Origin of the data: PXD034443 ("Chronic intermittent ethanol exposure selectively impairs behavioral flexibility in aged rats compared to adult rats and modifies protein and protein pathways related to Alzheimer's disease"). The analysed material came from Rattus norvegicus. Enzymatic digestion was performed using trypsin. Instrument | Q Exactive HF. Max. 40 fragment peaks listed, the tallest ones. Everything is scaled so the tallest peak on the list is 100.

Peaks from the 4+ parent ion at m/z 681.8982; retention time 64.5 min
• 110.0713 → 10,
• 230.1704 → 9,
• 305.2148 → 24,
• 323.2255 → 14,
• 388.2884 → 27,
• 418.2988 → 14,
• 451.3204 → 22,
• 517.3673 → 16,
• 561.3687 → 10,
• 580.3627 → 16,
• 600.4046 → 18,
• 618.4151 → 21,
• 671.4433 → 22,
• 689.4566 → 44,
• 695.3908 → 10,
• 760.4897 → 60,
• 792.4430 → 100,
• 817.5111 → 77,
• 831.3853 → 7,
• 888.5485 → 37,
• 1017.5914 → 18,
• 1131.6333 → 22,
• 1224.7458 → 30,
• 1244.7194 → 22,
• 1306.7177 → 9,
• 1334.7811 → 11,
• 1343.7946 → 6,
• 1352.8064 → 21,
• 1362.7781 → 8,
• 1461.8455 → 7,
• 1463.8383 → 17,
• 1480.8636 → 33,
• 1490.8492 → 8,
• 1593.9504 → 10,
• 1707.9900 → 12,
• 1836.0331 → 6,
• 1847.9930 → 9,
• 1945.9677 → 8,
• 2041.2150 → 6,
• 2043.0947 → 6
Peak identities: 305.2148 -> whole tag, 418.2988 -> b1, 451.3204 -> y1, 517.3673 -> b2, 561.3687 -> internal QK(+304.21), 580.3627 -> y2, 600.4046 -> b3-18, 618.4151 -> b3, 671.4433 -> b4-18, 689.4566 -> b4, 695.3908 -> y3, 760.4897 -> b5, 792.4430 -> y4, 817.5111 -> b6, 888.5485 -> b7, 1017.5914 -> b8, 1131.6333 -> b9, 1224.7458 -> y5, 1244.7194 -> b10, 1352.8064 -> y6, 1463.8383 -> y7-17, 1480.8636 -> y7, 1593.9504 -> y8, 1707.9900 -> y9
Candidate: (+304.21)-IVTAAGAENIQQK(+304.21)PDEK(+304.21)
Chance of being right: 99%
Competing matches: n/a
Molecular formula: C101[13C]21H205N25[15N]6O37
Error: -0.1 ppm
Explained intensity: 82%
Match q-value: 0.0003
Organism: Rattus norvegicus
Neutral mass: 2723.564 Da